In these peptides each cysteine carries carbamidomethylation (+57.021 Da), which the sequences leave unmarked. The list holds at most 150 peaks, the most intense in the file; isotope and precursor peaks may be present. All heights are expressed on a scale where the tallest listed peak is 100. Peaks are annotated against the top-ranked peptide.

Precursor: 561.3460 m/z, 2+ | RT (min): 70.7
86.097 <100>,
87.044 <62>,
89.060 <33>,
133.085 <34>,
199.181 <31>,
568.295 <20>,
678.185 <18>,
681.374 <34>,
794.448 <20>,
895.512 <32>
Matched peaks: 568.295 y5; 681.374 y6 +L; 794.448 y7 +L; 895.512 y8 +T; 199.181 a2; 86.097 imm. L/I
Proposed peptide: LLTLLQHGAR
How sure: very likely, 90%
Modifications: none
Formula: C50H88N16O13
Mass error: +5.1 ppm
Bond coverage: 4 of 9
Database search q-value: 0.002
Species: Chlamydomonas reinhardtii
Precursor neutral mass: 1120.677 Da

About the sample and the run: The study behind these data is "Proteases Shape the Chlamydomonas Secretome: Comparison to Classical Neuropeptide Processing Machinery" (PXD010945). This sample is of Chlamydomonas reinhardtii origin. Experimental condition: material: soluble secretome of mating gametes; extract: SDS-PAGE gel slice, tryptic digest. Proteins were subjected to digestion with trypsin. The data come from Orbitrap Fusion.